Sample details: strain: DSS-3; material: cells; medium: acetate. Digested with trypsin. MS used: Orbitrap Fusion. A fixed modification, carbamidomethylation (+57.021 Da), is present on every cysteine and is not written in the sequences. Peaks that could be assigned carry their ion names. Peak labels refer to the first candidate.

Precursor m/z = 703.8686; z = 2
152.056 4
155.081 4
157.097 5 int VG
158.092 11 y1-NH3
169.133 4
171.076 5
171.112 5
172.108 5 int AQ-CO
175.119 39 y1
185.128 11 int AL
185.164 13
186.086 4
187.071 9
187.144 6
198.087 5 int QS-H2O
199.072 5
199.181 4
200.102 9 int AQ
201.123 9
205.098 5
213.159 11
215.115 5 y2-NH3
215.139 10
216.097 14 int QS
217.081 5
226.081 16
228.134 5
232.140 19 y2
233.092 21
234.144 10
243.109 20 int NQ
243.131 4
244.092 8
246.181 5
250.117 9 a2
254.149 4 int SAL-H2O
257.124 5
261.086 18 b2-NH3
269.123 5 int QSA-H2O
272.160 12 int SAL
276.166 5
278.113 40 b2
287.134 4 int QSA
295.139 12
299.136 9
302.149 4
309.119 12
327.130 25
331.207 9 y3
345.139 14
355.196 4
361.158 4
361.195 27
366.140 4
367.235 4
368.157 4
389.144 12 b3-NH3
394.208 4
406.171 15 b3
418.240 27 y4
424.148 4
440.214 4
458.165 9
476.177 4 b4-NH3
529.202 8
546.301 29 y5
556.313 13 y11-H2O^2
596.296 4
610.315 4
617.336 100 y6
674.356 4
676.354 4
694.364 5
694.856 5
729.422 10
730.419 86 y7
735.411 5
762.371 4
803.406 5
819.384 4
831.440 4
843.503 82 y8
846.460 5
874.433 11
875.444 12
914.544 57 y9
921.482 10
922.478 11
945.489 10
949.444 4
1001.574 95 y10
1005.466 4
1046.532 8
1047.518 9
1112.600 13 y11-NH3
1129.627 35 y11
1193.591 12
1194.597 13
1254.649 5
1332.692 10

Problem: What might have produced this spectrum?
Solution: YNQSALLAQSVGR
Reliability: 0.90
Next best: none close

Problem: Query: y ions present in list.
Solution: y1, y2, y3, y4, y5, y6, y7, y8, y9, y10 and y11.

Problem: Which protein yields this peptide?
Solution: Competence protein F, putative (SPO0071, Q5LWM2, Ruegeria pomeroyi), residues 139 to 151.

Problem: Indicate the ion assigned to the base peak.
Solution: Peak m/z 617.336 -> y6: the last 6 residues (AQSVGR), charge 1+.

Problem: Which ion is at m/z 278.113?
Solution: m/z 278.113 is assigned as b2, that is, the first 2 residues (YN), charge 1+.